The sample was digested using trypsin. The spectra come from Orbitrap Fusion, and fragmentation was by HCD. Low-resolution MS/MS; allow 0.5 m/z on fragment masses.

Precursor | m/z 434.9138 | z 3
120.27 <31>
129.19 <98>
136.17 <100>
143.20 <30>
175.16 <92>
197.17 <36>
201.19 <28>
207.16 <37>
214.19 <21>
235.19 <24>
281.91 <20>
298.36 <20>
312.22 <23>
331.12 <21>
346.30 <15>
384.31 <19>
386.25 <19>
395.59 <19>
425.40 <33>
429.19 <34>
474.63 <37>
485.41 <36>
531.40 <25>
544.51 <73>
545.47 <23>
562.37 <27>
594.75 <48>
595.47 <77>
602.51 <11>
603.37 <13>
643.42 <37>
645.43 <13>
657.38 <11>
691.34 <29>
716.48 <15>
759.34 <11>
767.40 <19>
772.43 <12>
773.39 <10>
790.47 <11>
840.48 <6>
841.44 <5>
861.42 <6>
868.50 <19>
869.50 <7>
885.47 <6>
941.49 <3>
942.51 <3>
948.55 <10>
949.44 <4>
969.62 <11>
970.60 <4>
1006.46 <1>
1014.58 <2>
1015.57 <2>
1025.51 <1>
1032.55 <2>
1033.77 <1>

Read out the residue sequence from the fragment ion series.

With a charge of 3+, the precursor at m/z 434.9138 amounts to 1301.720 Da as a neutral molecule.

The y ions, taken from the C-terminus, build up from water plus a proton (19.018):
y1 175.16: +156.14 = R
y2 312.22: +137.06 = H
y3 425.40: +113.18 = L/I
y4 562.37: +136.97 = H
y5 691.34: +128.97 = E
y6 790.47: +99.13 = V
y7 861.42: +70.95 = A
y8 948.55: +87.13 = S
From: last y ion; to: whole peptide (MH+); difference: 354.18 = a stretch of undetermined residues

Reading, N- to C-terminus: [354.18]SAVEHLHR (unresolved stretches are given as masses). I and L are not distinguished.

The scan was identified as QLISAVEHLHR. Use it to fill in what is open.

Gap 354.18 -> QLI (354.227)
Its calculated mass is 1301.720 Da, and the precursor gives 1301.720.

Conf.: secure, 99%
Ions assigned:
175.16 y1
312.22 y2
425.40 y3
562.37 y4
691.34 y5
346.30 y5++
790.47 y6
395.59 y6++
861.42 y7
948.55 y8
474.63 y8++
531.40 y9++
772.43 y6-H2O
214.19 a2
281.91 y4++ or y7-H2O+++
429.19 p-H2O+++
949.44 y8 isotope